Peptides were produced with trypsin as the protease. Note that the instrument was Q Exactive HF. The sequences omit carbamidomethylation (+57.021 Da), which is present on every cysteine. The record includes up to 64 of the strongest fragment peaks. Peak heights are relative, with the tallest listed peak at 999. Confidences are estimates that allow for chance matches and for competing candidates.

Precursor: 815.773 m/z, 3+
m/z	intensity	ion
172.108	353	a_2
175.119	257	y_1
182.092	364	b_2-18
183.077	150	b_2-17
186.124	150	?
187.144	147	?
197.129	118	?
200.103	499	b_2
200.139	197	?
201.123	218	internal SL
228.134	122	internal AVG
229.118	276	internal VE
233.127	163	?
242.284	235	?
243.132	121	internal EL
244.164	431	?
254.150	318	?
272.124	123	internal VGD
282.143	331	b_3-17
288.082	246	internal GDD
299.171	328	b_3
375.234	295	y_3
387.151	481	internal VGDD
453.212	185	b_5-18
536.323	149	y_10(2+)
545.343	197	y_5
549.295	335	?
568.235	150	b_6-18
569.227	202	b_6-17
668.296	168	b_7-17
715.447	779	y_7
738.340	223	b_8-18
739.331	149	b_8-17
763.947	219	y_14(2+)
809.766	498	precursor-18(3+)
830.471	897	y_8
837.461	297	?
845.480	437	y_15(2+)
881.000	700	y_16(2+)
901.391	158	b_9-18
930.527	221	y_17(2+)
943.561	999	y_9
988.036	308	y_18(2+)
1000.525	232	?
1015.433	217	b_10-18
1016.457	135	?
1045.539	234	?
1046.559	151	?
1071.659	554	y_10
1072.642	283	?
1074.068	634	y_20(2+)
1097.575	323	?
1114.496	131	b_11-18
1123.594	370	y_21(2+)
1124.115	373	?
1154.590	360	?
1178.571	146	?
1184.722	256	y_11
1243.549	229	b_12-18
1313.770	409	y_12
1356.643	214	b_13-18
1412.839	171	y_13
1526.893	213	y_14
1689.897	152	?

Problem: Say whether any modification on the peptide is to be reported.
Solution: No modifications to list.

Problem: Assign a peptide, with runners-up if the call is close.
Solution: QAVGDDVAYNVELKIDGLAVSLR
How sure: 0.99

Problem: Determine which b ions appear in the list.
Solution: b2 and b3.